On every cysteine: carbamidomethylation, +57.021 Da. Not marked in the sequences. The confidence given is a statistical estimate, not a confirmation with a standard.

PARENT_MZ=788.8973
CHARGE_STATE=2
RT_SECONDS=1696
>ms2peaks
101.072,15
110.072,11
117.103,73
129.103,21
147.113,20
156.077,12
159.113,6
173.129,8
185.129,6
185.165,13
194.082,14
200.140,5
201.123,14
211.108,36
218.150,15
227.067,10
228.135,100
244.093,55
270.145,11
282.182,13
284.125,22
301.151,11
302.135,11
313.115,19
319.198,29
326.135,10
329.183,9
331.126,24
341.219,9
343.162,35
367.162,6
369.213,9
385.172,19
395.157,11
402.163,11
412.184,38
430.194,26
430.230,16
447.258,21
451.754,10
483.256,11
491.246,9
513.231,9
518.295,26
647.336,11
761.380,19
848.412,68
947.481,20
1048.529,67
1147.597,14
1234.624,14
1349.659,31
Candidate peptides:
- VQDSVTVSNEAQTAK | very strong, 99%
Mods: none
Precursor error: +3.8 ppm
Termini: one end was not made by the enzyme
Residues whose order the peaks leave open: V1-Q2
Fragment annotation:
  101.072 imm(Q)
  129.103 y1-H2O
  147.113 y1
  200.140 a2
  201.123 y2-NH3
  211.108 b2-NH3
  218.150 y2
  228.135 b2
  244.093 QD internal
  284.125 DSV-H2O internal
  301.151 VSN internal
  302.135 DSV internal
  313.115 QDS-H2O internal
  319.198 y3
  326.135 b3-NH3
  331.126 QDS internal
  343.162 b3
  402.163 SNEA internal
  412.184 b4-H2O
  430.194 b4
  430.230 y4-NH3
  447.258 y4
  518.295 y5
  647.336 y6
  761.380 y7
  848.412 y8
  947.481 y9
  1048.529 y10
  1147.597 y11
  1234.624 y12
  1349.659 y13

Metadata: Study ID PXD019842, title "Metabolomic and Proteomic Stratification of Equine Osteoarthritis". The sample derives from Equus caballus. The sample: material: synovial fluid; extract: ProteoMiner depleted. Protease used: trypsin. Spectra were acquired on Q Exactive.